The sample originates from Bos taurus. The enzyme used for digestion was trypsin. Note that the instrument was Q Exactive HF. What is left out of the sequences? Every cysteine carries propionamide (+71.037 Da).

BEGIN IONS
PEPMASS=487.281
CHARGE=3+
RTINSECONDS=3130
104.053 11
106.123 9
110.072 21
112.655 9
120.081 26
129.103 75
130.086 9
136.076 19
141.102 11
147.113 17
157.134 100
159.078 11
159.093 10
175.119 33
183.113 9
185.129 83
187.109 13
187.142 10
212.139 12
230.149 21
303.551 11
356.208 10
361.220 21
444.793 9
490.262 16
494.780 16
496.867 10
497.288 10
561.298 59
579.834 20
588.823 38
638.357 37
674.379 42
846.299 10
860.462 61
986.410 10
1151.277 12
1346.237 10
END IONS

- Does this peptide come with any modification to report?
  Nope.

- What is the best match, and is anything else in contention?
  ALVSTKWLAESVR, very strong

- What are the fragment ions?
  a2 (157.134), immonium W (159.093), y1 (175.119), b2 (185.129), internal VS (187.109), internal TK-H2O (212.139), internal TK (230.149), y3 (361.220), y4 (490.262), y8²⁺ (494.780), y5 (561.298), y10²⁺ (588.823), y11²⁺ (638.357), y6 (674.379), y7 (860.462)

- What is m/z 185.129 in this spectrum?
  m/z 185.129 represents b2, namely the first 2 residues (AL), charge 1+.

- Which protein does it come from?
  Thiosulfate sulfurtransferase (TST, P00586), residues 9 to 21.

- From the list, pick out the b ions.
  b2.